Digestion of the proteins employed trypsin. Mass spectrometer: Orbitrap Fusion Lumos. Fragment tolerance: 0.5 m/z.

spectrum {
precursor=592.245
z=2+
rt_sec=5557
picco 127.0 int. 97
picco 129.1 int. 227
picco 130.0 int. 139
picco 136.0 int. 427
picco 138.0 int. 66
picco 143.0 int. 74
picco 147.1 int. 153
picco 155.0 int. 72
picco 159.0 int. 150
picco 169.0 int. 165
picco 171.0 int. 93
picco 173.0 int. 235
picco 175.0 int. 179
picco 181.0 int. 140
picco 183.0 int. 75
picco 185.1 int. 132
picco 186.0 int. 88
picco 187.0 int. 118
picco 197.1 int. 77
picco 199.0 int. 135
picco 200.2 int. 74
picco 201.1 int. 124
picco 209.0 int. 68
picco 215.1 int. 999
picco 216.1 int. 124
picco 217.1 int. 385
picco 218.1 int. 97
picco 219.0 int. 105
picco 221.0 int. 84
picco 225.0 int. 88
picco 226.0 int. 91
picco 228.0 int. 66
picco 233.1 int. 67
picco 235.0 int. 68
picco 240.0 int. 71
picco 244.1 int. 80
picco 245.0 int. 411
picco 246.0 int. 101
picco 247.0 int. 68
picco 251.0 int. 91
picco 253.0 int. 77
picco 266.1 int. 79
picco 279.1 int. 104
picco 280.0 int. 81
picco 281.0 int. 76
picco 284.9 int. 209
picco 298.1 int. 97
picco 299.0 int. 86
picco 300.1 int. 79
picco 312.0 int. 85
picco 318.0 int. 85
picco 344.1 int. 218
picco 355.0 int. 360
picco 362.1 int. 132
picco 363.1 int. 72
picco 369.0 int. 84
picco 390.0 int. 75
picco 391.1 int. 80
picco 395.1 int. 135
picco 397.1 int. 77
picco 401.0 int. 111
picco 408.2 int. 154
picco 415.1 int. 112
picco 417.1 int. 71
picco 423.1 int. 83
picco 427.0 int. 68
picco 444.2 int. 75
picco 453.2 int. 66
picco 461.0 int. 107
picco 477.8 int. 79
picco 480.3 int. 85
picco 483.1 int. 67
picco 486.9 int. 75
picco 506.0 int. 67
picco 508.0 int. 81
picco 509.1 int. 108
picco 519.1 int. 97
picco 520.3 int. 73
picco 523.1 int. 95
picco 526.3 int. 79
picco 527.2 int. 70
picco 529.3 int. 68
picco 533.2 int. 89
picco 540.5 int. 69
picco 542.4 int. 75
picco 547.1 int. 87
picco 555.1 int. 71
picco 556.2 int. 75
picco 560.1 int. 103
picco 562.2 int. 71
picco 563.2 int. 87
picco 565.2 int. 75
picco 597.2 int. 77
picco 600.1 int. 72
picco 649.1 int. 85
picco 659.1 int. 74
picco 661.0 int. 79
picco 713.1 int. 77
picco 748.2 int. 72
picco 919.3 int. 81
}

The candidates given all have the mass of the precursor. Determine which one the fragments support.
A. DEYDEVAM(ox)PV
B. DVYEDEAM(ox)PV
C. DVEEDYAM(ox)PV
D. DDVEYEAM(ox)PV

DEYDEVAM(ox)PV, labeled A. The counts of b and y ions that match are 6 for A, 3 for B, 3 for C and 3 for D.

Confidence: 0.98
Matched peaks: 136.0: imm(Y), 197.1: y2-H2O+, 215.1: y2+, 217.1: a2+, 245.0: b2+, 344.1: y3-H2O+, 362.1: y3+, 390.0: b3-H2O+, 408.2: b3+, 415.1: y4-H2O+, 523.1: b4+